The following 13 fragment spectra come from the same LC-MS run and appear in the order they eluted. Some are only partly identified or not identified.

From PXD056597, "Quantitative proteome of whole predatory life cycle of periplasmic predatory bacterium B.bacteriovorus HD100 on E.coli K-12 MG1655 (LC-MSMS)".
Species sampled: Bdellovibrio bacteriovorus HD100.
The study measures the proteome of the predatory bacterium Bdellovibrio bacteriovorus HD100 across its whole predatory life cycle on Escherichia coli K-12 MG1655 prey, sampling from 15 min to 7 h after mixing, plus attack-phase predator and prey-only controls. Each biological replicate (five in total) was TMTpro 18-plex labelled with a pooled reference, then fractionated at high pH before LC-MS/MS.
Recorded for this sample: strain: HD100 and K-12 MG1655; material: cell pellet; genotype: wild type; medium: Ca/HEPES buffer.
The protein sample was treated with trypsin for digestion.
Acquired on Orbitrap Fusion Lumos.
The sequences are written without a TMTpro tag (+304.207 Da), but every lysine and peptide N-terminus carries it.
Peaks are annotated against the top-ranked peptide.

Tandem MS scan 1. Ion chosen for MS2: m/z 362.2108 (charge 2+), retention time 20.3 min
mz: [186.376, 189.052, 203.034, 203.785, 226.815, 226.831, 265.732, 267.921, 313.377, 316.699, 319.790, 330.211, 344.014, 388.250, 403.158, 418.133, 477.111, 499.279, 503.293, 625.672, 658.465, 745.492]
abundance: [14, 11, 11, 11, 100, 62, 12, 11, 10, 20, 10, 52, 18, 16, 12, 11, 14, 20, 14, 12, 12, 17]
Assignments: -
Likeliest peptide: none found

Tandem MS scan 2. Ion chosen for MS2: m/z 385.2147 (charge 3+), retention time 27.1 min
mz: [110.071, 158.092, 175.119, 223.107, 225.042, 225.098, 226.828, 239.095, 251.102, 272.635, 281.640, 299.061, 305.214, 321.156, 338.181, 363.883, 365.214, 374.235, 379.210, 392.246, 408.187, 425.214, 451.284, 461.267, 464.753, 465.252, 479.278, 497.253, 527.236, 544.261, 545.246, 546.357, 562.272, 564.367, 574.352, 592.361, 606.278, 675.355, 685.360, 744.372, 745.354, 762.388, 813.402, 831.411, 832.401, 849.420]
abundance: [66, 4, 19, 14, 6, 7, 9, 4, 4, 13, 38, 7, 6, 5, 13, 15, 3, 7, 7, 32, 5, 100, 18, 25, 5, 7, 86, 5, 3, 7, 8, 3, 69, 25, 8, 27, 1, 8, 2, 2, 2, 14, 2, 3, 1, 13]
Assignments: y(1)+ +R 175.119; y(2)+ +Y 338.181; y(3)+ +S 425.214; y(4)+ +H 562.272; y(4)++ 281.640; y(5)+ +I 675.355; y(6)+ +S 762.388; b(1)+ +S 392.246; b(2)+ +S 479.278; b(3)+ +I 592.361; b(4)++ +H 365.214; y(1)-NH3+ 158.092; y(2)-NH3+ 321.156; y(3)-NH3+ 408.187; y(4)-H2O+ 544.261; y(4)-NH3+ 545.246; y(4)-H2O++ 272.635; y(6)-H2O+ 744.372; b(2)-H2O+ 461.267; b(3)-H2O+ 574.352; a(2)+ 451.284; a(3)+ 564.367; precursor-H2O+++ 379.210; internal SY-CO 223.107; internal HS 225.098; internal SY 251.102; immonium H 110.071; intact tag 305.214
Likeliest peptide: SSIHSYR
Est. probability: 95%
Molecular formula: C44[13C]7H81N13[15N]2O15
Bonds covered: 6 of 6
Protein's organism: Bdellovibrio bacteriovorus
Stretches of unproven order: none

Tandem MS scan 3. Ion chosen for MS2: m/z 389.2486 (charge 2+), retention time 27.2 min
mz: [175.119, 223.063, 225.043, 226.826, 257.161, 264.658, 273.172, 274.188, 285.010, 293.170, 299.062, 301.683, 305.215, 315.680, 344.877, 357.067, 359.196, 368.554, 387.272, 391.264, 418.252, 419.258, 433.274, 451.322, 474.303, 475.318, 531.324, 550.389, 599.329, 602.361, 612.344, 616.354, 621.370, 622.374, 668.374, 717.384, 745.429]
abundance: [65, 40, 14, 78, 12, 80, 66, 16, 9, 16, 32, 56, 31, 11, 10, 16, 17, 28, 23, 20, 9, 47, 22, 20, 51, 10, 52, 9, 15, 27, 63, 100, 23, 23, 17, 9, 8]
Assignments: -
Likeliest peptide: none found

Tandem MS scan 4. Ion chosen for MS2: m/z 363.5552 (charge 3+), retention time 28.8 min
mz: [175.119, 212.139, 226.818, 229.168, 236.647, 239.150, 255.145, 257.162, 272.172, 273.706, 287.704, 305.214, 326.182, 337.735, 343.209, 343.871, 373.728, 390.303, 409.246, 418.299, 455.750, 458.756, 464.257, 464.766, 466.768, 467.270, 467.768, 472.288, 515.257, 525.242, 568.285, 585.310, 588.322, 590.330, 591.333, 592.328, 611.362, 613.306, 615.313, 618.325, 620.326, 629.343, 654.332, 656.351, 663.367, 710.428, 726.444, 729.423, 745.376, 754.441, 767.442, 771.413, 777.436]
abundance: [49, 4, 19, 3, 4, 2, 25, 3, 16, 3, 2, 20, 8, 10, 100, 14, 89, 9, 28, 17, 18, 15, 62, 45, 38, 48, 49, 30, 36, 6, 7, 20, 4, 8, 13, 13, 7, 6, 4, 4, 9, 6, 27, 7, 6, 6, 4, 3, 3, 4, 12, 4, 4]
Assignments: y(1)+ +R 175.119; y(2)+ +P 272.172; y(3)+ +A 343.209; y(5)+ +GD 515.257; b(1)+ +L 418.299; b(2)++ +R 287.704; b(4)++ +GD 373.728; b(5)++ +A 409.246; y(2)-NH3+ 255.145; y(3)-NH3+ 326.182; y(6)-NH3+ 654.332; b(4)-NH3+ 729.423; a(1)+ 390.303; intact tag 305.214
Likeliest peptide: LRGDAPR
Est. probability: 80%

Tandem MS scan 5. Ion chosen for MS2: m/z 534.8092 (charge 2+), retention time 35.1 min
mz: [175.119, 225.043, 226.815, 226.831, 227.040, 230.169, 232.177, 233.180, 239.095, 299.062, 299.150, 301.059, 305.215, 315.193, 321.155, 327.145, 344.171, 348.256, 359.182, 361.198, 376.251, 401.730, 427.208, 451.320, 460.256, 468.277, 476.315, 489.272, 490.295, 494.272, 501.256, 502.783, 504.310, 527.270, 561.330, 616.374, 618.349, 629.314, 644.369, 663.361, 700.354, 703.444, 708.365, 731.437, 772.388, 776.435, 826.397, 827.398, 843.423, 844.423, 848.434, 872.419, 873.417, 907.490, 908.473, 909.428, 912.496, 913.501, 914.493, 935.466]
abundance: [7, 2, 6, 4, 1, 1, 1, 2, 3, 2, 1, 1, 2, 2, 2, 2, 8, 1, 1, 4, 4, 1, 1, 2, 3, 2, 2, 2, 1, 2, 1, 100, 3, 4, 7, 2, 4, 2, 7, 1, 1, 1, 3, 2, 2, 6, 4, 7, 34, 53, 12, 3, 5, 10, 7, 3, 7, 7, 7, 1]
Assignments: y(1)+ +R 175.119; b(2)+ +GQ 490.295; b(3)+ +A 561.330; b(4)+ +G 618.349; b(5)+ +I 731.437; y(2)-NH3+ 321.155; a(5)+ 703.444; intact tag 305.215
Likeliest peptide: GQAGIYR
Est. probability: 65%

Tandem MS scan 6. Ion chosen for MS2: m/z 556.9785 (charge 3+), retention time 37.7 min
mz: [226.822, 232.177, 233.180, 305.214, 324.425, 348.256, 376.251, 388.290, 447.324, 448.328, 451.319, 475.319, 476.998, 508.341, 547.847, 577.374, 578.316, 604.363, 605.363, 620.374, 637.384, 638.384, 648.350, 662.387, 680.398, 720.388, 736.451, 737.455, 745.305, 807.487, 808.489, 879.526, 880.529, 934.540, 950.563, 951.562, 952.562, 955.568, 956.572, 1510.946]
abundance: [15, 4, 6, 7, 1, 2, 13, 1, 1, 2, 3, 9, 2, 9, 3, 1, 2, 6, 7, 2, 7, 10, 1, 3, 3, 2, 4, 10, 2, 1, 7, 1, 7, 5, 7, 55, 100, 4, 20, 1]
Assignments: -
Likeliest peptide: unknown

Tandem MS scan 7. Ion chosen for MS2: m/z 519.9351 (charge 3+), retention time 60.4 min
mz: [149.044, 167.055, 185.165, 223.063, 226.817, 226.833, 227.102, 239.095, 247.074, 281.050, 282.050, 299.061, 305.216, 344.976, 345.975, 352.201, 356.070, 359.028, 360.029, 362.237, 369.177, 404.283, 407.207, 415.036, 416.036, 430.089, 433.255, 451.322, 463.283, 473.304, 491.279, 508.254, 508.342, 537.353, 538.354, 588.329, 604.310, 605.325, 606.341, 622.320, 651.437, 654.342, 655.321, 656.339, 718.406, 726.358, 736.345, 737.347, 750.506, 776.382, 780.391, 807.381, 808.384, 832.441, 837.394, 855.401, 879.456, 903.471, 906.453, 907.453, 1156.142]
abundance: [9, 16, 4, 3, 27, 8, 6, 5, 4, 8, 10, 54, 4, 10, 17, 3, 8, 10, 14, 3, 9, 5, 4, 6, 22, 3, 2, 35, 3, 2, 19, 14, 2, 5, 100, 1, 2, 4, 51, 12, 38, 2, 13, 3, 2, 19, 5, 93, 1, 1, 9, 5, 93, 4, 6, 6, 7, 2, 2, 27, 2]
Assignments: y(3)+ +MTR 407.207; y(4)+ +T 508.254; y(5)+ +F 655.321; y(6)+ +A 726.358; y(7)+ +E 855.401; b(1)+ +V 404.283; b(3)+ +SD 606.341; b(5)+ +PE 832.441; b(6)+ +A 903.471; y(7)-H2O+ 837.394; b(2)-H2O+ 473.304; b(3)-H2O+ 588.329; intact tag 305.216
Likeliest peptide: VSDPEAFTMTR
Est. probability: 90%
Molecular formula: C61[13C]7H109N15[15N]2O22S
Bonds covered: 7 of 10
Protein's organism: Bdellovibrio bacteriovorus
Stretches of unproven order: S2-D3, M9-R11

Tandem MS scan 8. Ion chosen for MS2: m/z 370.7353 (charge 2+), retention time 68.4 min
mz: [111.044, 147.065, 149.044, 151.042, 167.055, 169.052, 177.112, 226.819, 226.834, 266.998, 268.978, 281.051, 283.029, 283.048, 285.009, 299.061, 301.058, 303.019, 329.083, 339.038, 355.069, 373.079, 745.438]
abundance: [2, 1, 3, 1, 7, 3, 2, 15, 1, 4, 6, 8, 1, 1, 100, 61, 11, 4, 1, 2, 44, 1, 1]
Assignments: -
Likeliest peptide: no confident match

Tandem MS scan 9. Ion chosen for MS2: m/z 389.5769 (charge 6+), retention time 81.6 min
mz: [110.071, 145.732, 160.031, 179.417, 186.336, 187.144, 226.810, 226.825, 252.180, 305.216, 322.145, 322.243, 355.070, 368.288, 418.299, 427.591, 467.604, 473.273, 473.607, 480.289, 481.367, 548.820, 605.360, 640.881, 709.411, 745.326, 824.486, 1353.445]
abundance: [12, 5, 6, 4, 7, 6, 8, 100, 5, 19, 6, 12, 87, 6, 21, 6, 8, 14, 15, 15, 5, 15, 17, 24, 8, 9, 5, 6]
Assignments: y(5)++ 480.289; y(6)++ +H 548.820; y(7)++ +L 605.360; y(8)++ +A 640.881; y(8)+++ 427.591; y(9)++ +H 709.411; y(9)+++ 473.273; b(1)+ +I 418.299; immonium H 110.071; intact tag 305.216; y(9)+++ 13C 473.607
Likeliest peptide: ILATLVHALHTHNKR
Est. probability: 90%
Molecular formula: C93[13C]14H180N28[15N]4O25
Bonds covered: 6 of 14
Protein's organism: Bdellovibrio bacteriovorus
Stretches of unproven order: L2-V6, T11-R15

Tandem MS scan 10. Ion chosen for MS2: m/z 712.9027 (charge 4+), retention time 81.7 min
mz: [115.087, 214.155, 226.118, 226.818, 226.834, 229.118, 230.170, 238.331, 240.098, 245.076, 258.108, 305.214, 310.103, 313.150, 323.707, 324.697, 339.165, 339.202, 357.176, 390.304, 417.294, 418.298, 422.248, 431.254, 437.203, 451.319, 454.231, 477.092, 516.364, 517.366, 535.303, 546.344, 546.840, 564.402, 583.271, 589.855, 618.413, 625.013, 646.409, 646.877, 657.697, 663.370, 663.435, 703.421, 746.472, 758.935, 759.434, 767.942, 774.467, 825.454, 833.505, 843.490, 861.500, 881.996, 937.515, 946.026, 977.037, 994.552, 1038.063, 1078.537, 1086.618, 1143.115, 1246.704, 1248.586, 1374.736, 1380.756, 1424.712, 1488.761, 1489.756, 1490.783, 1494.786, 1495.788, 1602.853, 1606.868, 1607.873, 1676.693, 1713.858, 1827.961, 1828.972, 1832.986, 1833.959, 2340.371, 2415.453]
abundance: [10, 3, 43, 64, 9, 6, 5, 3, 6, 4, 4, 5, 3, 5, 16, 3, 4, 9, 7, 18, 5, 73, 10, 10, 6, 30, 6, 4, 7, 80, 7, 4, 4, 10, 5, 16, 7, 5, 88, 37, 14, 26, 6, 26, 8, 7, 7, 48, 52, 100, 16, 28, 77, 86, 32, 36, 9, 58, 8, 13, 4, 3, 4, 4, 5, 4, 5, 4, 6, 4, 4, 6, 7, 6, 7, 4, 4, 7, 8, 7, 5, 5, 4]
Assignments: y(1)+ +K 451.319; y(2)+ +I 564.402; y(6)++ 546.344; y(7)++ +S 589.855; y(8)++ +N 646.877; y(9)++ +L 703.421; y(10)++ +E 767.942; y(11)++ +D 825.454; y(12)++ +L 881.996; y(13)++ +Q 946.026; y(14)++ +P 994.552; y(14)+++ 663.370; y(15)++ +S 1038.063; b(1)+ +I 418.298; b(2)+ +V 517.366; b(3)+ +E 646.409; b(4)+ +Q 774.467; b(5)+ +S 861.500; b(7)+ +PQ 1086.618; y(10)-H2O++ 758.935; y(10)-NH3++ 759.434; y(13)-NH3++ 937.515; b(5)-H2O+ 843.490; a(1)+ 390.304; a(3)+ 618.413; a(4)+ 746.472; a(5)+ 833.505; internal PQ 226.118; internal VE 229.118; internal EQ-H2O 240.098; internal DE 245.076; internal EQ 258.108; internal QSP 313.150; internal VEQ-H2O 339.165; internal PQL 339.202; internal VEQ 357.176; internal PQLD 454.231; internal PQLDE 583.271; intact tag 305.214
Likeliest peptide: IVEQSPQLDELNSLREEIK
Est. probability: 99%
Molecular formula: C112[13C]14H212N28[15N]4O41
Bonds covered: 15 of 18
Protein's organism: Bdellovibrio bacteriovorus
Stretches of unproven order: L14-E17

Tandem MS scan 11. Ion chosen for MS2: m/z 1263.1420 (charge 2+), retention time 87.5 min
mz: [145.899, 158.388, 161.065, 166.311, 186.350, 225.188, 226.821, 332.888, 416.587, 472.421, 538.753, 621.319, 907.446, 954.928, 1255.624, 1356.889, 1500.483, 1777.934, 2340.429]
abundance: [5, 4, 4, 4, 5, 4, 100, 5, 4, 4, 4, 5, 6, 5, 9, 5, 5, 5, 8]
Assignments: -
Likeliest peptide: unassigned

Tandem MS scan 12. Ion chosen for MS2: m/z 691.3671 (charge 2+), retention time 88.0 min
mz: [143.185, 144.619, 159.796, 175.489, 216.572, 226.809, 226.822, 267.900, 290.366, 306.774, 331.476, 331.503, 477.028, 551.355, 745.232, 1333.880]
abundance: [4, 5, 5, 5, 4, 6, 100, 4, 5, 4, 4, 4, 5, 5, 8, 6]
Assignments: -
Likeliest peptide: unknown

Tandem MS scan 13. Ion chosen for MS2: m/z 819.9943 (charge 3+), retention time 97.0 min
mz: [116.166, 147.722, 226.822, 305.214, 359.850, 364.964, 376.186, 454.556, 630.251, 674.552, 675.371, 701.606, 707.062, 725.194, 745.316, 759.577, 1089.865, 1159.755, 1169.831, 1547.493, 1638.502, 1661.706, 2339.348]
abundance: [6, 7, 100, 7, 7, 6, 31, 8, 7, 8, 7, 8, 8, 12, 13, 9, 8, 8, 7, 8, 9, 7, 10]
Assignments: -
Likeliest peptide: no confident match